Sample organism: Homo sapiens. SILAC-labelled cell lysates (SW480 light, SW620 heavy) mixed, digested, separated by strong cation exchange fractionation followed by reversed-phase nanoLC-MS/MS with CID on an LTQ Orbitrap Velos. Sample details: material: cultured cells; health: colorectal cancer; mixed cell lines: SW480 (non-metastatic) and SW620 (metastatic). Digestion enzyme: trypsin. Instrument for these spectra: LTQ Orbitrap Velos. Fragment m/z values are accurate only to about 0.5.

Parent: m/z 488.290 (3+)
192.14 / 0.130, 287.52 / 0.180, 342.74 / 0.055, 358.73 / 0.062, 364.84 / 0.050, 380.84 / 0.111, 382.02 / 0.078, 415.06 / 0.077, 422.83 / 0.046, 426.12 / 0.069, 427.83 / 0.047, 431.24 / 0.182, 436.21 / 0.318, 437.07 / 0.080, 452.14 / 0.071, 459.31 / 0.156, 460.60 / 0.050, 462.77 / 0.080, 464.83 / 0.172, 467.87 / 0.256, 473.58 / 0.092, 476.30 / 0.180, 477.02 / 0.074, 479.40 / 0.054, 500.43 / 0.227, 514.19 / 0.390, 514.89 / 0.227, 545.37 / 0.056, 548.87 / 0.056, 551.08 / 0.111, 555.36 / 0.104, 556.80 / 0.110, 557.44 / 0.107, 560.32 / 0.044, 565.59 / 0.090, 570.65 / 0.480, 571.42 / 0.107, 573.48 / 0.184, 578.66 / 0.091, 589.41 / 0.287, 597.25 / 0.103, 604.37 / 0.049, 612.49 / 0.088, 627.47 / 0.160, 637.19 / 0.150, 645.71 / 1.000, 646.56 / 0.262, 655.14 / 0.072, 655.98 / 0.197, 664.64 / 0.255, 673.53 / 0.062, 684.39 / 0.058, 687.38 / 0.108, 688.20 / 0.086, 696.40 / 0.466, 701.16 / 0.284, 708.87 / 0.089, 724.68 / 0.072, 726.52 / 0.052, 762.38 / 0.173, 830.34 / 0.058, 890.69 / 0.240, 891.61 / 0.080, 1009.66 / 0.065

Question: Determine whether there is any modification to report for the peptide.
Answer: None.

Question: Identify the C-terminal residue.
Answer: That is lysine (K).

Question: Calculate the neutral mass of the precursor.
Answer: Evaluating 3 × (m/z − 1.00728) gives 1461.848 Da.

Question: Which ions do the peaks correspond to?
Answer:
y(12)^2+	645.71
y(13)^2+	696.40
a(5)	436.21
y(5)	589.41
y(9)^2+	500.43
y(11)^2+	597.25
y(6)-H2O	684.39
y(10)^2+	548.87

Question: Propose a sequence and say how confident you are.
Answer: ATPPPSPLLSELLK, confident, 99%

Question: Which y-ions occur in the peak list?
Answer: y5, y9, y10, y11, y12 and y13.

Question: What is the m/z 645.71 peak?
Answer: That peak, m/z 645.71, is y(12)^2+: the last 12 residues (PPPSPLLSELLK), charge 2+.